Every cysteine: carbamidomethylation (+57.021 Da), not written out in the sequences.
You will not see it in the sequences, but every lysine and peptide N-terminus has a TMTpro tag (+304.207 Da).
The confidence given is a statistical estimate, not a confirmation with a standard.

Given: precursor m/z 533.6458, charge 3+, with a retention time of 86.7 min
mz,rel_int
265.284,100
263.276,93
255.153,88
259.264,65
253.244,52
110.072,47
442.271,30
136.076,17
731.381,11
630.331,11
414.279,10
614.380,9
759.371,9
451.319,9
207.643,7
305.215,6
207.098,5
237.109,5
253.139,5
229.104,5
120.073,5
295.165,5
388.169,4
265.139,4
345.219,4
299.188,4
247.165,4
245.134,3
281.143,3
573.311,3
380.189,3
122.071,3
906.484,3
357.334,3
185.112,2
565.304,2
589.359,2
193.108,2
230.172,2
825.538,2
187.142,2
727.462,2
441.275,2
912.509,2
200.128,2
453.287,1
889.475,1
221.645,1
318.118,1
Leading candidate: HMGEILYK (0.90)
Error: +0.5 ppm; Share of listed intensity explained: 25%; Bonds covered: 7 of 7; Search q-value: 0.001; From protein: V-type proton ATPase catalytic subunit A (Atp6v1a, G3H066); Position in protein: 573-580; Organism: Cricetulus griseus; Neutral mass: 1597.916 Da
Fragment annotation: {"immonium H": 110.072, "immonium Y": 136.076, "tag ion": 305.215, "b4++": 380.189, "a1": 414.279, "b1": 442.271, "y1": 451.319, "b2": 573.311, "y2": 614.380, "b3": 630.331, "y3": 727.462, "a4": 731.381, "b4": 759.371}

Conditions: The biological material was derived from Cricetulus griseus. Digestion enzyme: trypsin. Data acquired on timsTOF Pro.